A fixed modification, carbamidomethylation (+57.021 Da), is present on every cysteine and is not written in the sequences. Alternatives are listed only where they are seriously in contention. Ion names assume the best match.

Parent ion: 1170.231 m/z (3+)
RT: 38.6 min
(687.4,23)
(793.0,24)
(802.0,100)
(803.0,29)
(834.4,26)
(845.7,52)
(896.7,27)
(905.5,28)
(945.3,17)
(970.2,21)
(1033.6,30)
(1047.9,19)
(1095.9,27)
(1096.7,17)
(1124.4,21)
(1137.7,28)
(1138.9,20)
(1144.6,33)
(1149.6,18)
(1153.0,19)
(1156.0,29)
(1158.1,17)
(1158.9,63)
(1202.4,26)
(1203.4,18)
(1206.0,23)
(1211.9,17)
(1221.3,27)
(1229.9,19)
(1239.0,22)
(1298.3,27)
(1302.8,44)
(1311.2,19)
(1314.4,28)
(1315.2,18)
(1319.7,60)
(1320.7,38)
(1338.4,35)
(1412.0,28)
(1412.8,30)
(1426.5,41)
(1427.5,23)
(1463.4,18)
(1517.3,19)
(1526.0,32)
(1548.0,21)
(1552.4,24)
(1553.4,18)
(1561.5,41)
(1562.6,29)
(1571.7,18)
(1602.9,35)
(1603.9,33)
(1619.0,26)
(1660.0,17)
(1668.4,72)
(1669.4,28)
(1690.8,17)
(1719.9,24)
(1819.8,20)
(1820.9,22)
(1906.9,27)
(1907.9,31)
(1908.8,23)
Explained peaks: 687.4 y6 | 834.4 y7 | 905.5 y8 | 1033.6 y9 | 1319.7 y12 | 1602.9 y14 | 802.0 y14^2 | 845.7 y15^2 | 1298.3 y22^2 | 1548.0 y27^2 | 1571.7 b14 | 1819.8 b16 | 1906.9 b17 | 1095.9 b19^2 | 1124.4 b20^2 | 1239.0 b22^2 | 1302.8 b23^2 | 1338.4 b24^2 | 1412.0 b25^2 | 1526.0 b27^2 | 1561.5 b28^2 | 1144.6 y10-NH3 | 1552.4 b28-H2O^2 | 1320.7 y12+i | 1603.9 y14+i | 1820.9 b16+i | 1907.9 b17+i
Best hit: VMLAGIDTLWHCSSFTSPWGTQQAFDLANVR
Estimated probability: 0.90
Calculated mass: 3507.6704 Da
Matched intensity: 49%
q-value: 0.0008
Precursor neutral mass: 3507.671 Da
Residues whose order the peaks leave open: V1-A4, G5-L9, W10-S14, F15-T16, P18-W19, T21-Q22, D26-L27, N29-R31

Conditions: Recorded for this sample: method: intact protein mass, micrOTOF II ESI-TOF. Protein digestion was performed with trypsin. Fragmentation by CID. Fragment m/z values are accurate only to about 0.5.